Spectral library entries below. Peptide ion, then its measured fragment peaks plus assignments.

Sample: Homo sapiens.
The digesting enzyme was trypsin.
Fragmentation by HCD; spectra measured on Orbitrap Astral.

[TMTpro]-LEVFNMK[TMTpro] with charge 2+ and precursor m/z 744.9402
110.071 9%
120.080 9% = immonium F
172.107 7%
220.149 7%
230.170 54%
233.182 10%
296.203 13%
305.213 54% = intact tag
318.177 9%
323.225 10%
358.207 8%
360.209 8%
377.743 6%
388.285 7%
390.302 46% = a1
392.198 11%
394.776 7%
399.230 7%
399.551 13%
418.299 46% = b1
421.224 7%
451.319 63% = y1
476.603 10%
505.807 10%
519.346 22% = a2
547.339 100% = b2
582.361 30% = y2
618.414 9% = a3
625.406 9%
646.416 37% = b3
686.606 22%
696.400 38% = y3
708.406 8%
713.376 7%
714.908 7%
727.426 12%
765.486 20% = a4
782.400 10%
793.477 48% = b4
810.499 8%
843.474 15% = y4
879.534 12%
885.199 20%
899.919 17%
907.519 64% = b5
942.536 23% = y5
990.522 6%
998.837 21%
1022.204 8%
1038.563 30% = b6
1071.603 7%
1090.690 15%
1101.498 8%
1167.640 12%
1224.659 7%
1293.698 19%
1311.708 8%
1326.742 11%
1327.737 22%
1328.777 6%
1330.747 11%
1331.752 19%
1332.749 30%
1888.014 7%
Probability: 0.99

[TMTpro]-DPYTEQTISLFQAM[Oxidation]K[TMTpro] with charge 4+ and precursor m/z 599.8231
120.080 89% = immonium F
136.075 69% = immonium Y
159.091 25%
165.103 14%
173.129 18%
187.144 15%
233.128 17%
267.683 21%
276.132 15%
303.204 26%
305.221 13%
323.136 14%
341.143 31%
365.217 17%
369.250 14%
390.221 16%
395.193 13%
420.240 100% = b1
451.319 67% = y1
455.744 14%
472.760 22% = y5++
479.272 15%
506.615 22%
517.293 56% = b2
523.247 19%
534.357 18% = y2-CH4SO
547.274 26%
548.267 20%
561.272 36%
561.763 15%
563.780 18%
570.279 30%
595.357 40%
603.820 19%
605.394 32% = y3-CH4SO
631.420 14%
649.656 20%
652.329 17%
652.815 20%
661.333 23%
669.391 30% = y3
672.867 16%
679.373 12%
680.355 76% = b3
717.871 25%
722.380 13%
737.376 15%
763.404 66%
797.456 17% = y4
835.713 22%
837.165 13%
844.749 30%
848.443 24%
849.478 29%
852.118 13%
863.535 14%
895.930 12%
910.452 20% = b5
976.034 36%
1015.480 14%
1016.023 12%
1067.590 13%
1089.575 24%
1144.625 18% = y7
Probability: 0.99

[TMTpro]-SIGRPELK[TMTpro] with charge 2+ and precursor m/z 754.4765
186.155 5%
230.169 12%
232.175 5%
233.181 10%
305.214 11% = intact tag
392.246 7% = b1
399.210 5%
433.272 6%
451.319 14% = y1
455.173 4%
505.331 5% = b2
521.542 20%
538.326 15%
544.451 6%
553.976 10%
562.349 8% = b3
564.404 8% = y2
609.926 6%
676.428 10% = y3-NH3
701.425 13% = b4-NH3
718.455 17% = b4
723.376 4%
724.453 4%
733.396 7%
739.464 6%
745.469 13% = p-H2O++
745.962 43% = p-NH3++
790.495 28% = y4
870.513 4%
896.524 5%
917.543 5%
927.525 4% = b6-NH3
944.554 9% = b6
961.593 4%
1020.531 4%
1057.629 4% = b7
1075.641 7%
1125.610 5%
1175.658 4%
1178.321 5%
1203.738 8%
1269.731 4%
1275.771 8%
1278.787 17%
1290.780 8%
1308.805 5%
1328.785 8%
1329.798 20%
1333.807 8%
1335.802 4%
1336.792 9%
1345.823 16%
1346.808 95%
1347.807 100%
1349.817 43%
1350.820 67%
1352.821 69%
1375.802 12%
1379.800 4%
1380.833 6%
1382.831 5%
1713.791 4%
1718.825 4%
1888.898 4%
Probability: 0.98